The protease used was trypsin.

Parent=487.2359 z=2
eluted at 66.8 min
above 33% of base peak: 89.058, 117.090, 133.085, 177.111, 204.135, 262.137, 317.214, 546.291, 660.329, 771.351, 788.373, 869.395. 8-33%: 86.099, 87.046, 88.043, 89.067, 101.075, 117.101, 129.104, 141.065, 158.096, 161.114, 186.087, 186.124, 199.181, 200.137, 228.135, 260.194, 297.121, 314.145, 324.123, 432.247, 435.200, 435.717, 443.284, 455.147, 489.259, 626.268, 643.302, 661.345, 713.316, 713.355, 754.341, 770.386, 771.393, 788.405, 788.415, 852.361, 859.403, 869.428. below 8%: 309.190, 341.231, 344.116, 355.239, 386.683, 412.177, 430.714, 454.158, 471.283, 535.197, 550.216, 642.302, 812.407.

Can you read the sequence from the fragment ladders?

At charge 2+, a precursor m/z of 487.2359 gives a neutral mass of 972.457 Da.

For the y series, read from the C-terminus and start from water plus a proton (19.018):
y2 204.135: +185.117 = perhaps G + K (order unknown)
y3 317.214: +113.079 = L/I
y4 432.247: +115.033 = D
y5 489.259: +57.012 = G
y6 546.291: +57.032 = G
y7 660.329: +114.038 = N
y8 788.405: +128.076 = Q
The last y ion falls 185.06 short of MH+, which corresponds to an unresolved gap

b ions, from the N-terminus, starting at a proton (1.007):
b2 186.087: +185.080 = perhaps A + N, or G + Q (order unknown)
b3 314.145: +128.058 = Q

Putting the steps together: <185.080>QNGGDL<185.117>. This is not a full sequence. Read L as L or I.

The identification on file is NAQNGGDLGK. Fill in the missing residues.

NA weighs 185.080, for the gap of 185.080.
GK weighs 185.116, for the gap of 185.117.
Its calculated mass is 972.462 Da, and the precursor gives 972.457.

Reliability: high, 99%
Peak labels: 86.099 [immonium L/I] | 186.087 [b2] | 186.124 [y2-H2O] | 204.135 [y2] | 297.121 [b3-NH3] | 314.145 [b3] | 317.214 [y3] | 344.116 [int(NGGD)] | 432.247 [y4] | 489.259 [y5] | 546.291 [y6] | 643.302 [y7-NH3] | 660.329 [y7] | 770.386 [y8-H2O] | 771.351 [y8-NH3] | 788.405 [y8]